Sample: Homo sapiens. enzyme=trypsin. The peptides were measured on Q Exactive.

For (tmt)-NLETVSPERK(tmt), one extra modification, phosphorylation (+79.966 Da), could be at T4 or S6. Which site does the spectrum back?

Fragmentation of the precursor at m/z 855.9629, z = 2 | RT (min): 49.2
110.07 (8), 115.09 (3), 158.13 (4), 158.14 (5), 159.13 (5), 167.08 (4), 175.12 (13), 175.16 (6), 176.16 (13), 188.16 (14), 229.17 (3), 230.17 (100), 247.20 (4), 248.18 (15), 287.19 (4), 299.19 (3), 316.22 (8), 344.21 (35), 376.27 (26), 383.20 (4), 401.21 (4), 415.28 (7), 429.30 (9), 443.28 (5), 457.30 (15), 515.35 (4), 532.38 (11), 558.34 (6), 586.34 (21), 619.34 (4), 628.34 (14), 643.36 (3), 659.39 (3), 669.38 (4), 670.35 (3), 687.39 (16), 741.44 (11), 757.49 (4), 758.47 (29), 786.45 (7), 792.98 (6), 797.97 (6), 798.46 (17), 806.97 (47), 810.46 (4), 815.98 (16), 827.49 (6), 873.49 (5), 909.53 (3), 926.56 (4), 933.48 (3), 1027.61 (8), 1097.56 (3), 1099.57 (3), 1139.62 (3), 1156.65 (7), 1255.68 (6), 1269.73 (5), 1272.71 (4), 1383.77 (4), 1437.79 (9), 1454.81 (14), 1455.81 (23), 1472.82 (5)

The signal assigned to b4 at 687.39 and b5 at 786.45 is compatible with S6 and not with T4. The site is S6: (tmt)-NLETVS(ph)PERK(tmt).

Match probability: 99%
Interpreted peaks: 230.17 is intact tag, 316.22 is a1, 344.21 is b1, 376.27 is y1, 383.20 is internal PER, 429.30 is a2, 457.30 is b2, 515.35 is y2-NH3, 532.38 is y2, 558.34 is a3, 586.34 is b3, 619.34 is b9-H3PO4^2, 659.39 is a4, 669.38 is b4-H2O, 687.39 is b4, 741.44 is y4-NH3, 758.47 is y4, 786.45 is b5, 806.97 is precursor-H3PO4^2, 827.49 is y5-H3PO4, 926.56 is y6-H3PO4, 1027.61 is y7-H3PO4, 1156.65 is y8-H3PO4, 1269.73 is y9-H3PO4